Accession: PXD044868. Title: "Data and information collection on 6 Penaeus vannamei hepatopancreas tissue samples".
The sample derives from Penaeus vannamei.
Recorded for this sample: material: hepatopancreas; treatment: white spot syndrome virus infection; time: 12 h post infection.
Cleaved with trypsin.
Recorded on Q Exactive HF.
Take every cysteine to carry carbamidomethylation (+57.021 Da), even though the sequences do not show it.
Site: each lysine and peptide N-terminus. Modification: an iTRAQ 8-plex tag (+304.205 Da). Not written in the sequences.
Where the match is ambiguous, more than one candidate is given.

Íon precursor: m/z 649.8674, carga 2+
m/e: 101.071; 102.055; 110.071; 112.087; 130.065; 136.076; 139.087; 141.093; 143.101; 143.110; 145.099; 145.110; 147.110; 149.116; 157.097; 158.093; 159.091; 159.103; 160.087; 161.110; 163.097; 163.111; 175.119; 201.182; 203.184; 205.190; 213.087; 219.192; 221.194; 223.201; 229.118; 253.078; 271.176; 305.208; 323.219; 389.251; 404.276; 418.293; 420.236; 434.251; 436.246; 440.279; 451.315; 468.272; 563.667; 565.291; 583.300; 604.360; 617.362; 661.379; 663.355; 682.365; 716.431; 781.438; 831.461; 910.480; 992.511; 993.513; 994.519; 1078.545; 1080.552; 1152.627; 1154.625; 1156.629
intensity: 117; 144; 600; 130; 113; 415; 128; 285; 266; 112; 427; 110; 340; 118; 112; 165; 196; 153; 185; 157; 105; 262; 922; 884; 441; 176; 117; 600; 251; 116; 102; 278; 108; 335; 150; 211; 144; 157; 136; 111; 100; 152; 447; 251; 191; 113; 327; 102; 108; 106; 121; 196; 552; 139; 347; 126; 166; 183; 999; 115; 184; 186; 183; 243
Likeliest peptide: YDVVETLR
Posterior probability: 99%
Mods: only the fixed ones; Elemental formula: C51[13C]7H95N14[15N]O18; Bond coverage: 6 of 7; Observed mass: 1297.720 Da; Order taken from the database: T6-L7
Annotation: imm(E) 102.055 | imm(R-NH3) 112.087 | imm(Y) 136.076 | y1-NH3 158.093 | y1 175.119 | y2-NH3 271.176 | y3 389.251 | a1 440.279 | b1 468.272 | b2-H2O 565.291 | b2 583.300 | y5 617.362 | b3 682.365 | y6 716.431 | b4 781.438 | y7 831.461 | b5 910.480 | b6-H2O 993.513